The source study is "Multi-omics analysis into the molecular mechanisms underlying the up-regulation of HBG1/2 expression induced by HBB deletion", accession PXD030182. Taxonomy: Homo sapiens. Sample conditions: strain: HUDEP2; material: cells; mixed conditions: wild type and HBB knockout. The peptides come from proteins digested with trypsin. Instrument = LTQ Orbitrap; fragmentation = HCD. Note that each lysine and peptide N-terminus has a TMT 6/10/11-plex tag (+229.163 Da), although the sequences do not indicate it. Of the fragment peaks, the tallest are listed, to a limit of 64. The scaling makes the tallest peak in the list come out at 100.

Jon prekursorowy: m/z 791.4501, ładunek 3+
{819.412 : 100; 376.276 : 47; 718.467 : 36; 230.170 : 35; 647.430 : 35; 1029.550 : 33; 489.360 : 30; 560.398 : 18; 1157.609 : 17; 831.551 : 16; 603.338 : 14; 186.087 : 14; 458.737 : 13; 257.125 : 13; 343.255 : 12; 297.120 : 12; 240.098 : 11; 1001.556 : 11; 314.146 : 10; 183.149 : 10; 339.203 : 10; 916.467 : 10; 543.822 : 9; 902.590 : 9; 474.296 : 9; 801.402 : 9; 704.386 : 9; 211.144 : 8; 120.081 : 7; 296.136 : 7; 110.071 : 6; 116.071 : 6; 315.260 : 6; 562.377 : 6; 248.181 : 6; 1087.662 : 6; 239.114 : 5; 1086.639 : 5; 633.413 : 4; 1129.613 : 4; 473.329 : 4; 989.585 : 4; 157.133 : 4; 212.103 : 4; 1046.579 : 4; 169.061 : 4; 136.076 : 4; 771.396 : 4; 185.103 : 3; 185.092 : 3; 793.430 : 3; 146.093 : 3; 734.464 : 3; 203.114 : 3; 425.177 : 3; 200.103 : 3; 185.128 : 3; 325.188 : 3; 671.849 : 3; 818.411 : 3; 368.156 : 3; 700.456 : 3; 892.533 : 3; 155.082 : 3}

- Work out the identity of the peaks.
  376.276 y1; 489.360 y2; 560.398 y3; 647.430 y4; 718.467 y5; 831.551 y6; 902.590 y7; 1087.662 y9; 343.255 b1; 474.296 b2; 603.338 b3; 704.386 b4; 819.412 b5; 916.467 b6; 1029.550 b7; 1157.609 b8; 700.456 y5-H2O; 801.402 b5-H2O; 315.260 a1; 1001.556 a7; 1129.613 a8; 157.133 AL-CO internal; 183.149 PL-CO internal; 185.128 AL internal; 186.087 QG internal; 200.103 QA internal; 211.144 PL internal; 257.125 QQ internal; 314.146 QQG internal; 339.203 PLQ internal; 230.170 tag ion

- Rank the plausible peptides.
  1. IMETDPLQQGQALASALK: 0.99

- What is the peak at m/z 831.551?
  The signal at m/z 831.551 is annotated y6: the last 6 residues (LASALK), charge 1+.

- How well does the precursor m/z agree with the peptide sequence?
  The theoretical value, m/z 791.4468, yields a relative error of +4.1 ppm.